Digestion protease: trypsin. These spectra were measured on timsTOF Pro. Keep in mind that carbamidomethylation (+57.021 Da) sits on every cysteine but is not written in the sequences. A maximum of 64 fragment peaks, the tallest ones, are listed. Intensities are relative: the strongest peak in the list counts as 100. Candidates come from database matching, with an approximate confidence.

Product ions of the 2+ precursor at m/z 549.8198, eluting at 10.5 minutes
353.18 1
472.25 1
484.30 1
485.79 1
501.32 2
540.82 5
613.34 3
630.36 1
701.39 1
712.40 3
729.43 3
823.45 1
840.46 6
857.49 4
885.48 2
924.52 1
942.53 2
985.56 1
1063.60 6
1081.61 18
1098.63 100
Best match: QIQVEGLRR
Confidence: 0.99
PTMs: none; Formula: C46H83N17O14; Monoisotopic mass: 1097.6305 Da; Mass error: -5.0 ppm; Explained intensity: 80%; Bond coverage: 6 of 8; Residues whose order the peaks leave open: G6-R8
Peak annotations: b3-NH3 (353.18), y4-NH3 (484.30), y8(2+) (485.79), y4 (501.32), p-H2O(2+) (540.82), y5-NH3 (613.34), y5 (630.36), y6-NH3 (712.40), y6 (729.43), y7-NH3 (840.46), y7 (857.49), b8 (924.52), p (1098.63)